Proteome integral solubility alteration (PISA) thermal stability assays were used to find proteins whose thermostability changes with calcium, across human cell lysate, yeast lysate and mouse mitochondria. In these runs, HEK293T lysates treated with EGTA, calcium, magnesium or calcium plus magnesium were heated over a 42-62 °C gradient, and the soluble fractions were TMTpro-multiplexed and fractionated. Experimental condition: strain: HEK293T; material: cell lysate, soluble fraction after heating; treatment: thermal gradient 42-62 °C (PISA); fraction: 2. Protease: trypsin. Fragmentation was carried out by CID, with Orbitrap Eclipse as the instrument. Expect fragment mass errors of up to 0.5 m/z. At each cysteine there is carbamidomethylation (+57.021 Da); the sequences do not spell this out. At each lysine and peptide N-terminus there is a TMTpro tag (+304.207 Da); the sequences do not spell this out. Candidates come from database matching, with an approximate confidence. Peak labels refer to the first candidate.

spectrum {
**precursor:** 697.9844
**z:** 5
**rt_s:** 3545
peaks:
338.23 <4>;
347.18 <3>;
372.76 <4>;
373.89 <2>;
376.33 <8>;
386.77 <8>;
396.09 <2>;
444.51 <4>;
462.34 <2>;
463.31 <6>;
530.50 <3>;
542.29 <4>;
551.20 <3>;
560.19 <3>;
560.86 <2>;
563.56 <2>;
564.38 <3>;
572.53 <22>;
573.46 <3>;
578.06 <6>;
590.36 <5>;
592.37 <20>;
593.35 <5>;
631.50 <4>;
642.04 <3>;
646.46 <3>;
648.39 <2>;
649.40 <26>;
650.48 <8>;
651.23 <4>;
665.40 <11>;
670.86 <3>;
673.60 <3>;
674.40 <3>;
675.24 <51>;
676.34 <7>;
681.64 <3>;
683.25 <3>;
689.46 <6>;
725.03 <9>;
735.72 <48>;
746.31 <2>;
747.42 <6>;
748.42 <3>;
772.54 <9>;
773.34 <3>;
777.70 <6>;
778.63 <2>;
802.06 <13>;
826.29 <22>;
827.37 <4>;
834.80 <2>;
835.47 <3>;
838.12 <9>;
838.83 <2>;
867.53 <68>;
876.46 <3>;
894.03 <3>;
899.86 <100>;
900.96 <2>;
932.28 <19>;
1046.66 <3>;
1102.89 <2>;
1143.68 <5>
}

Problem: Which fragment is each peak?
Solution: 646.46 [y5], 747.42 [y6], 876.46 [y7], 1143.68 [y10], 572.53 [y10^2+], 725.03 [y13^2+], 838.12 [y15^2+], 735.72 [y17^3+], 802.06 [y19^3+], 867.53 [y21^3+], 899.86 [y22^3+], 932.28 [y23^3+], 376.33 [b1], 463.31 [b2], 592.37 [b3], 564.38 [a3], 665.40 [a4], 593.35 [b3 13C], 748.42 [y6 13C]

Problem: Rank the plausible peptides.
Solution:
#1 ASETPPPVAQPKPEAPHPGLETTLQER (0.99)

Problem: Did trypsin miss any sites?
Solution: No missed sites.

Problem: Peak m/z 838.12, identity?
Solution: Assignment for m/z 838.12: y15^2+, i.e. the last 15 residues (PEAPHPGLETTLQER), charge 2+.